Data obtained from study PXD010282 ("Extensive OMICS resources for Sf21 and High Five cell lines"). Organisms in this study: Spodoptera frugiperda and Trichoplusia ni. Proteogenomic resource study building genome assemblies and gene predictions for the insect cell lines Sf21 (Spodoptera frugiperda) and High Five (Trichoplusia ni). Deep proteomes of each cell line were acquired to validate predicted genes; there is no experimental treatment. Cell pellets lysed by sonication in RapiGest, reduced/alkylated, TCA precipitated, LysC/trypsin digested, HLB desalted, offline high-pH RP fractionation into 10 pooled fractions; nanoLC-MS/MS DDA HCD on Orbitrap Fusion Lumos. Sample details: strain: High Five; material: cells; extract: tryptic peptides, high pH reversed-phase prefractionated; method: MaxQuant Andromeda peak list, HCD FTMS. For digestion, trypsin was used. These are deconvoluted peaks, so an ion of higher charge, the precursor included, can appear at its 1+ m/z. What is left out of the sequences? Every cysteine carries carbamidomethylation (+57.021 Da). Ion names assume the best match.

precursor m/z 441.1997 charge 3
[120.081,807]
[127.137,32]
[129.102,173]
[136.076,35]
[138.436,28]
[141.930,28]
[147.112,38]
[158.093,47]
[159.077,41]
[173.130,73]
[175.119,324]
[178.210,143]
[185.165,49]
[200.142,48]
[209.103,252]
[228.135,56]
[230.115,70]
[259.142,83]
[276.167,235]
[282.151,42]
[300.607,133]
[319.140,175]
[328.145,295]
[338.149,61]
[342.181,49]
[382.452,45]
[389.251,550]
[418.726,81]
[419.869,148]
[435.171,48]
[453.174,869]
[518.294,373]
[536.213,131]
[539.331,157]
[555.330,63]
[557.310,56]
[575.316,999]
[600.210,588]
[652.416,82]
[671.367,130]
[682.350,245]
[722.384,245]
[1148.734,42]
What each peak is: 175.119 = y1, 276.167 = y2, 389.251 = y3, 518.294 = y4, 575.316 = y5, 722.384 = y6, 209.103 = b2, 338.149 = b3, 453.174 = b4, 600.210 = b5, 300.607 = b5++, 158.093 = y1-NH3, 259.142 = y2-NH3, 557.310 = y5-H2O, 536.213 = b5-CH4SO, 419.869 = precursor-CH4SO+++, 120.081 = Imm-F
Proposed peptide: HAEDM[+15.9949]FGELTR (confident, 99%)
Molecular formula: C55H84N16O20S
Theoretical neutral mass: 1320.5769 Da
Matched intensity: 72%
Bond coverage: 9 of 10
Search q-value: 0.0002
Measured neutral mass: 1320.577 Da
Residues whose order the peaks leave open: H1-A2